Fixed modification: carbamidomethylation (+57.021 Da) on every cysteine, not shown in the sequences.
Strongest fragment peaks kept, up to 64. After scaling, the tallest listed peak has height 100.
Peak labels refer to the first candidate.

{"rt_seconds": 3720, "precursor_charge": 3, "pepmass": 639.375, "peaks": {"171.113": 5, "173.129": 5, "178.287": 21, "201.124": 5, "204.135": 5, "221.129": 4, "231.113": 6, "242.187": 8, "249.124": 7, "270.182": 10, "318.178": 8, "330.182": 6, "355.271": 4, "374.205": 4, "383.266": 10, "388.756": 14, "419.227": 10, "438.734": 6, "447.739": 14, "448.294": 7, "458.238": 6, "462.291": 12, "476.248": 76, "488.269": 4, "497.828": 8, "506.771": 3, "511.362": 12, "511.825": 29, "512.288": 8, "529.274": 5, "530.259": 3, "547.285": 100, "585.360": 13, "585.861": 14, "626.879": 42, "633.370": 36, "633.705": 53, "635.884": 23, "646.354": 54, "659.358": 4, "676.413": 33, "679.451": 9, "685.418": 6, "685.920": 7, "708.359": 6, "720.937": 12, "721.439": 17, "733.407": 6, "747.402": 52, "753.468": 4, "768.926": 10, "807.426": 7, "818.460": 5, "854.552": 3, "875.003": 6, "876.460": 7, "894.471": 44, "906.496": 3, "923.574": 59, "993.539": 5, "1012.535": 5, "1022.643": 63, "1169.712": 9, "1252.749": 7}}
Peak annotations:
204.135 → y2 +GK
318.178 → y3 +N
419.227 → y4 +T
476.248 → y5 +G
547.285 → y6 +A
646.354 → y7 +V
747.402 → y8 +T
374.205 → y8²⁺
894.471 → y9 +F
447.739 → y9²⁺
993.539 → y10 +V
171.113 → b2 +LG
270.182 → b3 +V
383.266 → b4 +L
511.362 → b5 +K
679.451 → b7 +PA
388.756 → b8²⁺ +P
923.574 → b9 +F
462.291 → b9²⁺
1022.643 → b10 +V
511.825 → b10²⁺
1169.712 → b11 +F
585.360 → b11²⁺
635.884 → b12²⁺ +T
685.418 → b13²⁺ +V
720.937 → b14²⁺ +A
458.238 → y5-H2O
529.274 → y6-H2O
530.259 → y6-NH3
876.460 → y9-H2O
438.734 → y9-H2O²⁺
488.269 → y10-H2O²⁺
1252.749 → b12-H2O
626.879 → b12-H2O²⁺
676.413 → b13-H2O²⁺
242.187 → a3
355.271 → a4
633.370 → prec-H2O³⁺
633.705 → prec-NH3³⁺
173.129 → int. TV-CO
201.124 → int. TV
221.129 → int. FT-CO
231.113 → int. FT-H2O
249.124 → int. FT
512.288 → int. PAPFV
659.358 → int. PAPFVF
585.861 → b11²⁺+i
685.920 → b13²⁺+i
721.439 → b14²⁺+i
Peptide: LGVLKPAPFVFTVAGTNGK (99%)
PTMs: none
Calculated mass: 1915.0931 Da
Share of listed intensity explained: 90%
Taxon: Escherichia coli
Observed mass: 1915.103 Da

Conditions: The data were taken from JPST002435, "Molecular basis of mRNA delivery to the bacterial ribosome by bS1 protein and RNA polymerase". The sample derives from Escherichia coli. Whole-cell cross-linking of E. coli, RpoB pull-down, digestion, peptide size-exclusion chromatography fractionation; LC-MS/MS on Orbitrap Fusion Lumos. The sample: fraction: peptide SEC fraction 8. Protease for the digest: trypsin. Run on Orbitrap Fusion Lumos, fragmented with HCD.